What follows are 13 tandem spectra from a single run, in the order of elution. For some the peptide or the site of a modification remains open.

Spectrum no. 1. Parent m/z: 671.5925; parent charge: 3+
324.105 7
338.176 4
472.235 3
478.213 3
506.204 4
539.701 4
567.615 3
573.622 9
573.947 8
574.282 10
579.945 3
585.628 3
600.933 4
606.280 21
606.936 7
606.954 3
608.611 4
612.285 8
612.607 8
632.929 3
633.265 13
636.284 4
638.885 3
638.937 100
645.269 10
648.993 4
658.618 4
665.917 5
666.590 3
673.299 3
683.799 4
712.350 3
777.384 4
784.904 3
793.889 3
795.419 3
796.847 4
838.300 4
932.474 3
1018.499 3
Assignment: unidentified

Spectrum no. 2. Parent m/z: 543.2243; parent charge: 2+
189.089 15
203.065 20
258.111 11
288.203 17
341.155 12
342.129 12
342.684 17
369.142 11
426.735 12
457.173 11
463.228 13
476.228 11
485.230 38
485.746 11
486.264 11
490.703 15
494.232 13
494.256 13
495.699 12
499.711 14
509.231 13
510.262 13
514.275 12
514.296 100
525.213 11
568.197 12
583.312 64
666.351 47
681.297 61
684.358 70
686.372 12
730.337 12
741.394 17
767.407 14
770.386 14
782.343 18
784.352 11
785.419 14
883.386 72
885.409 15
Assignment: SDTTS[Phospho]PELR [confident, 99%]
Identified fragments: 203.065 (b2), 288.203 (y2), 341.155 (y5^2), 342.684 (y6-H3PO4^2), 490.703 (y8-H2O^2), 494.232 (p-H3PO4^2), 499.711 (y8^2), 514.296 (y4), 583.312 (y5-H3PO4), 681.297 (y5), 684.358 (y6-H3PO4), 782.343 (y6), 785.419 (y7-H3PO4), 883.386 (y7)

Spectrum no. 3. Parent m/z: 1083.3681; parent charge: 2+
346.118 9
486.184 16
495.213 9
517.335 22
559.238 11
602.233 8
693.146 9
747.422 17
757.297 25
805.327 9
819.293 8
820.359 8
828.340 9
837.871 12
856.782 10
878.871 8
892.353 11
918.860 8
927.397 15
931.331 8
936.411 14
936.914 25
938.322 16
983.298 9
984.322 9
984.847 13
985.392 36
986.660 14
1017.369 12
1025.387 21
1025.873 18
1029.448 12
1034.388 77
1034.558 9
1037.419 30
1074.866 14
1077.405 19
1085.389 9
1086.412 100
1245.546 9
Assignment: VTDENS[Phospho]ES[Phospho]DS[Phospho]DTEEKLK [likely, 70%]; else VT[Phospho]DENSES[Phospho]DS[Phospho]DTEEKLK [unlikely, 10%]
The doubt is over which residue is modified.
Identified fragments, taking the likeliest candidate: 517.335 (y4), 559.238 (b5), 747.422 (y6), 757.297 (b7-H3PO4), 984.847 (y16-H3PO4^2), 1029.448 (y8), 1034.388 (p-H3PO4^2), 1074.866 (p-NH3^2)

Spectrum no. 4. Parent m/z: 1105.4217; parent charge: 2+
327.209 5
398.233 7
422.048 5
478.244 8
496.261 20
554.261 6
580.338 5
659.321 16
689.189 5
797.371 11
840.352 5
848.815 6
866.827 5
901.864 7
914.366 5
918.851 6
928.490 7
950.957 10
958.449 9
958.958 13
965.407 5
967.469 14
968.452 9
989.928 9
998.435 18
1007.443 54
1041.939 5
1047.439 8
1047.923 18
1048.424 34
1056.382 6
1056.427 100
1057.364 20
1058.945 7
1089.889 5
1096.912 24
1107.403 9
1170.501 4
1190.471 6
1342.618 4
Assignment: LVNALS[Phospho]EDTGHS[Phospho]S[Phospho]YPSHR [possible, 40%]; else LVNALS[Phospho]EDT[Phospho]GHSS[Phospho]YPSHR [unlikely, 25%]; else LVNALS[Phospho]EDT[Phospho]GHS[Phospho]SYPSHR [unlikely, 15%]
The doubt is over which residue is modified.
Identified fragments, taking the likeliest candidate: 327.209 (b3), 398.233 (b4), 478.244 (y4-H2O), 496.261 (y4), 580.338 (b6-H3PO4), 659.321 (y5), 1056.427 (p-H3PO4^2), 1096.912 (p-NH3^2), 1190.471 (y10-H3PO4)

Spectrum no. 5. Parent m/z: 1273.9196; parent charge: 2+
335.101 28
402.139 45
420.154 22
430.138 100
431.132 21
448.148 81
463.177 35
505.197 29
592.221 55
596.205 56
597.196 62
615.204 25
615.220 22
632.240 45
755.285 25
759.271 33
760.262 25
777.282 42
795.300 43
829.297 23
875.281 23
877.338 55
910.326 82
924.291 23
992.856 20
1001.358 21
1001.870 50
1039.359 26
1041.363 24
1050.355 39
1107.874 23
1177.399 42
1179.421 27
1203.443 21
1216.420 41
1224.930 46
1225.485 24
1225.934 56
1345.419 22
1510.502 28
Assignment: EGM[Oxidation]NPSYDEYADS[Phospho]DEDQHDAY [probable, 85%]
Identified fragments: 420.154 (a4), 430.138 (b4-H2O), 448.148 (b4), 505.197 (y4), 592.221 (int PSYDE), 615.204 (b6-NH3), 632.240 (b6), 755.285 (int PSYDEY), 777.282 (b7-H2O), 795.300 (b7), 877.338 (y7), 910.326 (b8), 1001.358 (y17-H3PO4^2), 1039.359 (b9), 1041.363 (b18-H3PO4^2), 1050.355 (y17^2), 1224.930 (p-H3PO4^2), 1345.419 (y11)

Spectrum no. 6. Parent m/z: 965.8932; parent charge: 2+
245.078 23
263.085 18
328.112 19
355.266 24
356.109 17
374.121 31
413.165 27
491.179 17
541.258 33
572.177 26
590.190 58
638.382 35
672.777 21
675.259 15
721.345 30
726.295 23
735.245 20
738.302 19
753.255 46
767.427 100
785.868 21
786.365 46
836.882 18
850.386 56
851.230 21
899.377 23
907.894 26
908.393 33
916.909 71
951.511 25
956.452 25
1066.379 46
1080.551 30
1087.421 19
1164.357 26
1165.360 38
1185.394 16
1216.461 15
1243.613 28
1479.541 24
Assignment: LLKPGEEPSEYT[Phospho]DEED [confident, 99%]
Identified fragments: 245.078 (y2-H2O), 263.085 (y2), 355.266 (b3), 374.121 (y3-H2O), 413.165 (int PGEE), 590.190 (y5-H3PO4), 638.382 (b6), 721.345 (b13-H3PO4^2), 753.255 (y6-H3PO4), 767.427 (b7), 785.868 (b14-H3PO4^2), 850.386 (b15-H3PO4^2), 851.230 (y6), 899.377 (b15^2), 916.909 (p-H3PO4^2), 951.511 (b9), 1066.379 (y9-H3PO4), 1080.551 (b10), 1164.357 (y9), 1243.613 (b11)

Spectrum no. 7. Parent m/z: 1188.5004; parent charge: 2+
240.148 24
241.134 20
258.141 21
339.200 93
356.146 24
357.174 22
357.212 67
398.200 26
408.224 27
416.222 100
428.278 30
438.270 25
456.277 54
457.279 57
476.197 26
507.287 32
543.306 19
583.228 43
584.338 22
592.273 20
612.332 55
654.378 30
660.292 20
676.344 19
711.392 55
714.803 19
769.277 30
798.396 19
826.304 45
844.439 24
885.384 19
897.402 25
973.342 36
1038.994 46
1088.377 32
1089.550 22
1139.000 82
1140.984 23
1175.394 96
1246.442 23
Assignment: AVSVVSSVDSAQASDM[Oxidation]GGES[Phospho]PGSR [confident, 98%]
Identified fragments: 258.141 (b3), 339.200 (b4-H2O), 357.212 (b4), 416.222 (y4), 438.270 (b5-H2O), 456.277 (b5), 543.306 (b6), 583.228 (y5), 612.332 (b7-H2O), 711.392 (b8-H2O), 769.277 (y7), 826.304 (y8), 844.439 (b9), 973.342 (y9), 1088.377 (y10), 1175.394 (y11), 1246.442 (y12)

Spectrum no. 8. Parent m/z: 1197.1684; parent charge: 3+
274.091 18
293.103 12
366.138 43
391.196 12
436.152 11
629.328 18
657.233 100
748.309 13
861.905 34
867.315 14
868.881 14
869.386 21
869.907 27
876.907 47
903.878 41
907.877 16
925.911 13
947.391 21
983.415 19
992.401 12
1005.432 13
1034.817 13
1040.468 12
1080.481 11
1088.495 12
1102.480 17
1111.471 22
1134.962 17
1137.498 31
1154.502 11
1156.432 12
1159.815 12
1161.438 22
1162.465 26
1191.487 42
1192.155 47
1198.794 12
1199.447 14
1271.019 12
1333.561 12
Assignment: N[Deamidated]GSPSLGRDS[Phospho]PDTM[Oxidation]LASPQEEGEGPSSTTESSER [unlikely, 20%]; else NGSPSLGRDS[Phospho]PDTM[Oxidation]LASPQEEGEGPSSTTESSER isolated at M+1 [unlikely, 15%]; else NGS[Phospho]PSLGRDSPDTM[Oxidation]LASPQEEGEGPSSTTESSER isolated at M+1 [unlikely, 15%]; else NGSPS[Phospho]LGRDSPDTM[Oxidation]LASPQEEGEGPSSTTESSER isolated at M+1 [unlikely, 5%]
Identified fragments, taking the likeliest candidate: 391.196 (y3), 903.878 (y17^2), 947.391 (y18^2), 983.415 (y9), 1080.481 (y10), 1137.498 (y11), 1154.502 (y22-H2O^2), 1162.465 (b22^2), 1191.487 (p-NH3^3)

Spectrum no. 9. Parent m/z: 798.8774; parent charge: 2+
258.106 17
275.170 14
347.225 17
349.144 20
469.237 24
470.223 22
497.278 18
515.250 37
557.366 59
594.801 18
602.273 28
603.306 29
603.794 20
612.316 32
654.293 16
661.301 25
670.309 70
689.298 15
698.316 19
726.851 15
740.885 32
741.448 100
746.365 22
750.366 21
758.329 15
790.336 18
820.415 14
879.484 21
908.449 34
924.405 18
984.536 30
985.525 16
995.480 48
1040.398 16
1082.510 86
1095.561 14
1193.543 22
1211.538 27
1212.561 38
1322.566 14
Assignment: SGIQESSS[Phospho]PSPLSIK [confident, 98%]
Identified fragments: 258.106 (int QE), 347.225 (y3), 515.250 (b5), 557.366 (y5), 602.273 (b6), 661.301 (y12-H2O^2), 670.309 (y12^2), 689.298 (b7), 726.851 (y13^2), 741.448 (y7), 746.365 (y14-H2O^2), 758.329 (b8-H3PO4), 908.449 (y8), 984.536 (y10-H3PO4), 995.480 (y9), 1040.398 (b10), 1082.510 (y10), 1193.543 (y11-H2O), 1211.538 (y11), 1322.566 (y12-NH3)

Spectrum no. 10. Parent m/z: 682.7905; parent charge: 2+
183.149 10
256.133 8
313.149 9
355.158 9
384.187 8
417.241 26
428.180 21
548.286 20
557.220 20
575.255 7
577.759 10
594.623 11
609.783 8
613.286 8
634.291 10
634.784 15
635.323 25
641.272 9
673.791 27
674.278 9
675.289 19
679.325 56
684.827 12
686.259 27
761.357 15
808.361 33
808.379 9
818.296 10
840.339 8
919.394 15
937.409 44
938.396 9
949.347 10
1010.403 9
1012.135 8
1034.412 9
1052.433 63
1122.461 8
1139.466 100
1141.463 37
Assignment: GS[Dehydrated]VSDEEMMELR [probable, 85%]
Identified fragments: 313.149 (b4), 417.241 (y3), 428.180 (b5), 548.286 (y4), 557.220 (b6), 673.791 (p-H2O^2), 674.278 (p-NH3^2), 679.325 (y5), 686.259 (b7), 808.361 (y6), 919.394 (y7-H2O), 937.409 (y7), 1034.412 (y8-H2O), 1052.433 (y8), 1139.466 (y9)

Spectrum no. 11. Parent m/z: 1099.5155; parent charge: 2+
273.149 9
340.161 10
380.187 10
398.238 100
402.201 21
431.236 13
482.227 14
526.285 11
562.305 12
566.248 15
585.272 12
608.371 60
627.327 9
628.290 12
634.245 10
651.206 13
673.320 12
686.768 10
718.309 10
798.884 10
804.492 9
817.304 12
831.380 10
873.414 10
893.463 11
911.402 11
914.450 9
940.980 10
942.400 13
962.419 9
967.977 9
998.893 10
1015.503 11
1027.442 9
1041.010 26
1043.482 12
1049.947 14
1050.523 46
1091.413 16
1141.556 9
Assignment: EGGTASVATGPDSPS[Phospho]PVPLPPGK [possible, 40%]; else EGGTASVATGPDS[Phospho]PSPVPLPPGK [unlikely, 25%]
The doubt is over which residue is modified.
Identified fragments, taking the likeliest candidate: 398.238 (y4), 608.371 (y6), 673.320 (b8), 798.884 (y16^2), 804.492 (y8), 831.380 (b10), 1050.523 (p-H3PO4^2)

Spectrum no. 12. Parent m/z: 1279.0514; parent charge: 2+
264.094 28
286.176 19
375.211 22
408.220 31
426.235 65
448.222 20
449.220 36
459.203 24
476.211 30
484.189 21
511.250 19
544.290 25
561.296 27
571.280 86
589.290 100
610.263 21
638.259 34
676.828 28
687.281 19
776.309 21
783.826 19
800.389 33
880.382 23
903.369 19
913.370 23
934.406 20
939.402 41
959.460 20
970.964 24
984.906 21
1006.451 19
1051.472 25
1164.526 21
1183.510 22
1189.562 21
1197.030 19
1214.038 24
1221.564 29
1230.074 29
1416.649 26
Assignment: LPNTYPNSSS[Phospho]PGPGGLGGSVHYATM[Oxidation] [possible, 55%]; else LPNTYPNSS[Phospho]SPGPGGLGGSVHYATM[Oxidation] [unlikely, 15%]; else LPNTYPNS[Phospho]SSPGPGGLGGSVHYATM[Oxidation] [unlikely, 5%]
The doubt is over which residue is modified.
Identified fragments, taking the likeliest candidate: 408.220 (b4-H2O), 426.235 (b4), 476.211 (int PNTY), 561.296 (a5), 571.280 (b5-H2O), 589.290 (b5), 638.259 (y5), 800.389 (b7), 984.906 (y20^2), 1051.472 (y10), 1230.074 (p-H3PO4^2), 1416.649 (y15)

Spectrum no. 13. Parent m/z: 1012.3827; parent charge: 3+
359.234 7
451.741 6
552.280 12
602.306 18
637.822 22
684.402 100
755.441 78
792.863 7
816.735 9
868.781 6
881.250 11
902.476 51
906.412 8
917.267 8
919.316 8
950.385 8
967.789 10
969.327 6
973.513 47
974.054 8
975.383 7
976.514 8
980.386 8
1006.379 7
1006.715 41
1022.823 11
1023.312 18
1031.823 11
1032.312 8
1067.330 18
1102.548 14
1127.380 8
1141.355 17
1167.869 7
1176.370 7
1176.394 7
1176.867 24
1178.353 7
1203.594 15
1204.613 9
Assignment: HS[Phospho]MMGDDEDAC[Carbamidomethyl]SDTEATEAM[Oxidation]APDILAR [likely, 75%]; else HSMMGDDEDAC[Carbamidomethyl]S[Phospho]DTEATEAM[Oxidation]APDILAR [unlikely, 10%]
The doubt is over which residue is modified.
Identified fragments, taking the likeliest candidate: 359.234 (y3), 451.741 (y8^2), 602.306 (y11^2), 637.822 (y12^2), 684.402 (y6), 755.441 (y7), 816.735 (b14^2), 881.250 (b15^2), 902.476 (y8), 973.513 (y9), 1006.379 (p-H2O^3), 1006.715 (p-NH3^3), 1022.823 (b18-H2O^2), 1031.823 (b18^2), 1067.330 (b19^2), 1102.548 (y10), 1127.380 (b21-H3PO4^2), 1176.370 (b21^2), 1203.594 (y11)

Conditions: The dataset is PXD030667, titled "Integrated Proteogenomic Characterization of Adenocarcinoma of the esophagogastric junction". Organism of origin: Homo sapiens. The peptides result from digestion with trypsin. Instrument used: autoflex.